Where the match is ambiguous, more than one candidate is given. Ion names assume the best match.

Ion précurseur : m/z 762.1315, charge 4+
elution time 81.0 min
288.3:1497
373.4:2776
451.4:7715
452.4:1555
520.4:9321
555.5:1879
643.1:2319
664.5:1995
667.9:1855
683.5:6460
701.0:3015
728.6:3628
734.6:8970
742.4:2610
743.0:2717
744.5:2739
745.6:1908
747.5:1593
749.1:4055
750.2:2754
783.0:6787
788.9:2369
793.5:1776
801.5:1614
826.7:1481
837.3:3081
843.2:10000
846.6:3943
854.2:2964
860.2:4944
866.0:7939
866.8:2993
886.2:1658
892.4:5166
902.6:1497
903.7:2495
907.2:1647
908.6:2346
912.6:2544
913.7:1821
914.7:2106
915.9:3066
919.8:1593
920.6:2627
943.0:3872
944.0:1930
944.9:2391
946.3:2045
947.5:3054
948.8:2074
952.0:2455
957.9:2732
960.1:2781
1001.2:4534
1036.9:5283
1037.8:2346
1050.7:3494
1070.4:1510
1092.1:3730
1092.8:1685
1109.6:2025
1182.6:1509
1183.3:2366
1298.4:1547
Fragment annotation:
288.3,y2 +LR
451.4,y3 +Y
664.5,y5 +NV
793.5,y6 +E
908.6,y7 +D
1109.6,y9 +SN
555.5,y9(2+)
826.7,y14(2+)
734.6,y19(3+)
948.8,y25(3+)
747.5,b14(2+)
912.6,b17(2+) +KDS
1298.4,b24(2+)
860.2,b16-H2O(2+)
960.1,b18-H2O(2+)
1182.6,b22-H2O(2+)
452.4,y3 13C
First choice: TTVLTTVEAFMEAVKDSLSNDENVYLR
Match confidence: very likely
Mods: none | Elemental formula: C132H213N33O47S | Calculated mass: 3044.5012 Da | Precursor mass error: -1.4 ppm | Bond coverage: 11 of 26 | Protein's organism: Bacteroides thetaiotaomicron | Neutral mass: 3044.497 Da | Order not fixed by the main ion series: V3-E8, A9-A13, K15-S17, S19-N20, N23-V24, L26-R27

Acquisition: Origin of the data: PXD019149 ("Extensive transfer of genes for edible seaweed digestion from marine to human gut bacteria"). Sample source (organism): Bacteroides thetaiotaomicron. Experimental condition: strain: 3731. The protease used was trypsin. Acquired on LTQ Orbitrap Classic with CID. Fragment tolerance: 0.5 m/z.